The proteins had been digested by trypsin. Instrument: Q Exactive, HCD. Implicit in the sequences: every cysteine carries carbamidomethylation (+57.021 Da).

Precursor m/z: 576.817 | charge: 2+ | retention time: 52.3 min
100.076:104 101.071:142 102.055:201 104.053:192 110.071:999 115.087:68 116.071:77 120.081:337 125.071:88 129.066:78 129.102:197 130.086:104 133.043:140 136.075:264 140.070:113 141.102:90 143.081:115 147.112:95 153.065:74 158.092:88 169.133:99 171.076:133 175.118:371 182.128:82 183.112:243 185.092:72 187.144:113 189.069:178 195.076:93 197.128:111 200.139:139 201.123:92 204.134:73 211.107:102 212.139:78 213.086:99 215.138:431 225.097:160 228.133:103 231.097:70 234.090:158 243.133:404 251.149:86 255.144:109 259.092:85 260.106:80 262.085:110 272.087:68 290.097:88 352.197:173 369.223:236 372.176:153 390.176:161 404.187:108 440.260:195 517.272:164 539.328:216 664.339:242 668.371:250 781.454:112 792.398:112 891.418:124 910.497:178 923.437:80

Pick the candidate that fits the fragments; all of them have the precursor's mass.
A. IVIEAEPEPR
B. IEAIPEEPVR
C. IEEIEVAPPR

C, that is, IEEIEVAPPR. Totals of matched b and y ions: 1 for A, 3 for B and 9 for C.

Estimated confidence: 99%
Annotation: {"175.118": "y1", "369.223": "y3", "440.260": "y4", "539.328": "y5", "668.371": "y6", "781.454": "y7", "910.497": "y8", "243.133": "b2", "372.176": "b3", "158.092": "y1-NH3", "255.144": "y2-NH3", "352.197": "y3-NH3", "215.138": "a2", "102.055": "imm. E"}